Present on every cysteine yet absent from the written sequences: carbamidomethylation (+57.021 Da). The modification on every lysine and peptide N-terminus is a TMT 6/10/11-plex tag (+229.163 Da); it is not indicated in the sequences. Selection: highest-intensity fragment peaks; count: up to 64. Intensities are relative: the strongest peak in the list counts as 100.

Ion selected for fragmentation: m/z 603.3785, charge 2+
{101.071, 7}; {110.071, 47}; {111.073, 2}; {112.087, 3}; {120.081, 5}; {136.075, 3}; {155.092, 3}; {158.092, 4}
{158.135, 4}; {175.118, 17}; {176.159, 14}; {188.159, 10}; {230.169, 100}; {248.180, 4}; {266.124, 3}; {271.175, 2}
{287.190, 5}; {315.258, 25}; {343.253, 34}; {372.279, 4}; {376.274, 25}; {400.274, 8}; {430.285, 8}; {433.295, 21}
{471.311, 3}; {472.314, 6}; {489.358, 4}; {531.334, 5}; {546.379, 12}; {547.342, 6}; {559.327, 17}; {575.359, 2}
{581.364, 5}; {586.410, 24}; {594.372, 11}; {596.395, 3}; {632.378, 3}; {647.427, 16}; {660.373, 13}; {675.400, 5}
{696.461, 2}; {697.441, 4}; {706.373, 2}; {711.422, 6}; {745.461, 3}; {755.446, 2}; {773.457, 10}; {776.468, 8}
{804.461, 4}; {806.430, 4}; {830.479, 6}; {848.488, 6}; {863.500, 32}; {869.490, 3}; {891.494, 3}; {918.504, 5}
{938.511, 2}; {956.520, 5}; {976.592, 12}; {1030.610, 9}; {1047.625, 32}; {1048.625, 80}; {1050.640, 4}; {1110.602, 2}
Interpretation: LSETLGK
Probability: 90%
Not ruled out: ISETLGK - 5%
These differ only by I and L, which have the same mass.
Modified residues: only the fixed ones; Formula: C48[13C]8H98N10[15N]2O16; Theoretical neutral mass: 1204.7433 Da; Error: -0.7 ppm; Explained intensity: 48%; Backbone bonds with an ion: 6 of 6; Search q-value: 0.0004; Neutral mass: 1204.742 Da
Ions assigned, assuming the first: intact tag 230.169; a1 315.258; b1 343.253; y1 376.274; b2 430.285; y2 433.295; a3 531.334; y3 546.379; b3 559.327; parent-H2O++ 594.372; a4 632.378; y4 647.427; b4 660.373; a5 745.461; b5-H2O 755.446; b5 773.457; y5 776.468; b6 830.479; y6 863.500

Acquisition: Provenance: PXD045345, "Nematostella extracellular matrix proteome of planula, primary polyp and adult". Taxonomy: Nematostella vectensis. The sample: material: decellularized mesoglea (extracellular matrix). The enzyme used for digestion was trypsin. Instrument of acquisition: Q Exactive.